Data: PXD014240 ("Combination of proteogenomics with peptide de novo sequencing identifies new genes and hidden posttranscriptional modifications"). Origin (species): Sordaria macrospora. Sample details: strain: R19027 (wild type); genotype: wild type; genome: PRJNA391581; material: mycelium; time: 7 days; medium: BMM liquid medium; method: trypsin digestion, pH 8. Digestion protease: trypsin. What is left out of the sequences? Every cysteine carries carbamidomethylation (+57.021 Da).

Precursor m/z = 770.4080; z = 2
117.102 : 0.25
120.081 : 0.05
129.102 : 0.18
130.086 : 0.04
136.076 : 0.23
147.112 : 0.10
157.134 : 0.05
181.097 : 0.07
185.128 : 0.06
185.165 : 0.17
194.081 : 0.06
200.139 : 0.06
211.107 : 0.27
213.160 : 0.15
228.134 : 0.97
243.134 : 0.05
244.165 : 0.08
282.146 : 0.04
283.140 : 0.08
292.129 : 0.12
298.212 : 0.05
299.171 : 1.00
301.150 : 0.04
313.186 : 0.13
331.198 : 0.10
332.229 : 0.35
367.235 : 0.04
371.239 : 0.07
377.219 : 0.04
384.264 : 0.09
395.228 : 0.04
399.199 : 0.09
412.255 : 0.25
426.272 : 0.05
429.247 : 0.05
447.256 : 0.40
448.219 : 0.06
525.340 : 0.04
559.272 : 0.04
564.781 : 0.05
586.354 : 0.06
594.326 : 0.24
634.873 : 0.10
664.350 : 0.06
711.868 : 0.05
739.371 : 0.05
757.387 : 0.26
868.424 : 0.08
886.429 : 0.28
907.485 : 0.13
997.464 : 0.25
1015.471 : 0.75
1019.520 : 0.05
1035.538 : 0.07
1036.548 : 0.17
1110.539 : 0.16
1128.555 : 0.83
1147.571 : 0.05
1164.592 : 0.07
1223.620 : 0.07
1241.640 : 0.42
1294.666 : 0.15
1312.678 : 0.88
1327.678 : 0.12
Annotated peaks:
147.11  y1 +K
332.23  y3 +GK
447.26  y4 +N[+0.9840]
594.33  y5 +F
757.39  y6 +Y
886.43  y7 +E
1015.47  y8 +E
1128.56  y9 +I
564.78  y9++
1241.64  y10 +L
1312.68  y11 +A
228.13  b2 +VQ
299.17  b3 +A
412.26  b4 +L
525.34  b5 +I
129.10  y1-H2O
130.09  y1-NH3
429.25  y4-H2O
868.42  y7-H2O
997.46  y8-H2O
1110.54  y9-H2O
1223.62  y10-H2O
1294.67  y11-H2O
711.87  y12-H2O++
211.11  b2-NH3
282.15  b3-NH3
395.23  b4-NH3
200.14  a2
157.13  int(AL-CO)
185.13  int(AL)
243.13  int(IE)
298.21  int(ALI)
301.15  int(N[+0.9840]GK)
313.19  int(QAL)
426.27  int(QALI)
448.22  int(FN[+0.9840]GK)
120.08  imm(F)
136.08  imm(Y)
Peptide candidates: {"VQALIEEYFN[+0.9840]GKK": 0.99}
Mods: deamidation on N10 | Formula: C71H110N16O22 | Mass error: +2.2 ppm | Share of listed intensity explained: 79% | Cleavages seen: 10 of 12